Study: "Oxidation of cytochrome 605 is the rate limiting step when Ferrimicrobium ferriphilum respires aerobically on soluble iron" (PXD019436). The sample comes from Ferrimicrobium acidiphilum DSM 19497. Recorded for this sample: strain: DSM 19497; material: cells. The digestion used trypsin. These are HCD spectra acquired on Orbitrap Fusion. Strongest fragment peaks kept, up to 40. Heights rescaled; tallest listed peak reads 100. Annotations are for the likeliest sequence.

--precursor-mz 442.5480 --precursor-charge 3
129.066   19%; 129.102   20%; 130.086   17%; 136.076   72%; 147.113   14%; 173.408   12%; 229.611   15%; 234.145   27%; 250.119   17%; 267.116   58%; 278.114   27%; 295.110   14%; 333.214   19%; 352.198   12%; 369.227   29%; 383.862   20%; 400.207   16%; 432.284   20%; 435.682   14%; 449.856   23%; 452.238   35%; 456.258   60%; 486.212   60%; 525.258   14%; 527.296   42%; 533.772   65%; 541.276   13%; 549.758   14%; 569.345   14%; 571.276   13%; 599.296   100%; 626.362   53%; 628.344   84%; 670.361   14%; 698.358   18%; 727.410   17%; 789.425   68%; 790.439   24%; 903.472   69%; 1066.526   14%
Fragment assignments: {"147.113": "y(1)", "234.145": "y(2)", "333.214": "y(3)", "432.284": "y(4)", "569.345": "y(5)", "626.362": "y(6)", "789.425": "y(7)", "903.472": "y(8)", "452.238": "y(8)++", "1066.526": "y(9)", "533.772": "y(9)++", "599.296": "y(10)++", "129.066": "b(2)", "129.102": "y(1)-H2O", "130.086": "y(1)-NH3", "525.258": "y(9)-NH3++", "250.119": "int(YN-CO)", "267.116": "int(MY-CO)", "278.114": "int(YN)", "295.110": "int(MY)", "136.076": "imm(Y)"}
Leading candidate: GAMYNYGHVVSK
Match confidence: near certain, 99%
Calculated mass: 1324.6234 Da | Precursor mass error: -0.9 ppm | Explained intensity: 60% | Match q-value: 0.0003 | Protein match: cytochrome-c oxidase (ctaC2, A0A0D8FR91) | Species: Ferrimicrobium acidiphilum | Precursor neutral mass: 1324.622 Da | Specificity: one end was not made by the enzyme | Order not shown by the fragments: G1-A2